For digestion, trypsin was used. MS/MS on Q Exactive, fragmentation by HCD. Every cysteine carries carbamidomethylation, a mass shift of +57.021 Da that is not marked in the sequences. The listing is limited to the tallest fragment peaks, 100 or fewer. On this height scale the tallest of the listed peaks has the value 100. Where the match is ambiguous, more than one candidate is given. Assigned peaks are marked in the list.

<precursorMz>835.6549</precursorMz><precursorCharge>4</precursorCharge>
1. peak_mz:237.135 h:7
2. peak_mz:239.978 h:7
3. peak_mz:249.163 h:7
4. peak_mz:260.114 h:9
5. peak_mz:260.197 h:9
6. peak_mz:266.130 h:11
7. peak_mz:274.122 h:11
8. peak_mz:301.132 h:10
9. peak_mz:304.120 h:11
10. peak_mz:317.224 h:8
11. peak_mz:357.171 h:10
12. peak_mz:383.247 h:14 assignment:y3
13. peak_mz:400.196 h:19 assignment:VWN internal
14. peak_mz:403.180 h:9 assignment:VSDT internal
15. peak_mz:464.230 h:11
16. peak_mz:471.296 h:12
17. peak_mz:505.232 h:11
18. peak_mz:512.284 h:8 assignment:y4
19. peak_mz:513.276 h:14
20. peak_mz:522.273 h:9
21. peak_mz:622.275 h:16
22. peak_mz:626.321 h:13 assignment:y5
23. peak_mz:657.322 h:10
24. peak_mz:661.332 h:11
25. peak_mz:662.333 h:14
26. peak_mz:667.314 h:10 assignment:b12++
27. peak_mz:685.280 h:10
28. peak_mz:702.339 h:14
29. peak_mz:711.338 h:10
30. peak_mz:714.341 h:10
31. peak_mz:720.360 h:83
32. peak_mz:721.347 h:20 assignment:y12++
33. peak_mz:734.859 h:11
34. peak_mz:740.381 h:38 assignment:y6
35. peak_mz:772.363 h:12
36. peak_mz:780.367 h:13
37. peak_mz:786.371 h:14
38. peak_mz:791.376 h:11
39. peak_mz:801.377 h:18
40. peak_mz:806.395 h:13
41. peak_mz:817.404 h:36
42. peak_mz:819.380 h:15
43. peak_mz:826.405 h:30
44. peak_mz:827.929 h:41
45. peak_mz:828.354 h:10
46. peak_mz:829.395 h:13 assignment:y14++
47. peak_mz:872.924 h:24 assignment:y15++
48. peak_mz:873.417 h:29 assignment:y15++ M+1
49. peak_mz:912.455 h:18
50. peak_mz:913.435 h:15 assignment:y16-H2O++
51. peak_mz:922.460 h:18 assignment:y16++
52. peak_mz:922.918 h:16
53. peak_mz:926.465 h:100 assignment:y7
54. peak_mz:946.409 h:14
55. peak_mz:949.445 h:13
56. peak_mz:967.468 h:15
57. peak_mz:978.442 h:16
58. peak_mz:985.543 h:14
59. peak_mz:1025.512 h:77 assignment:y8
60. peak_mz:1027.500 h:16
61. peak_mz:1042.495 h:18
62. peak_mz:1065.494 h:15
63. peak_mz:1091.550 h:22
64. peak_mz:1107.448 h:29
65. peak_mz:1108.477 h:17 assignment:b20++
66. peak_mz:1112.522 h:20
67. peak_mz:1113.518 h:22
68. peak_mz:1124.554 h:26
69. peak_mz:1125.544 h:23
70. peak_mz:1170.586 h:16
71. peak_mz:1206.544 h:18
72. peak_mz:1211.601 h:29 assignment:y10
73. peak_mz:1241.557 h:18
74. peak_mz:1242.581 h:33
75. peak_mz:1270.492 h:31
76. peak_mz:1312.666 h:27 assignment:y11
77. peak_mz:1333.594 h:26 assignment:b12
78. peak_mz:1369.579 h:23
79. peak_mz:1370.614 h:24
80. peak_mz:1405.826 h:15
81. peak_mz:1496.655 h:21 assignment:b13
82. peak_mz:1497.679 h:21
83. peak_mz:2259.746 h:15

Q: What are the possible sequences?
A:
  LIYPTHYTGDDGYVSDTETSVVWNNEHVK | 0.99

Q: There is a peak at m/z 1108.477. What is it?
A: m/z 1108.477, ion b20++, the first 20 residues (LIYPTHYTGDDGYVSDTETS), charge 2+.

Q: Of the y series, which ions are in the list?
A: y3, y4, y5, y6, y7, y8, y10, y11, y12, y14, y15 and y16.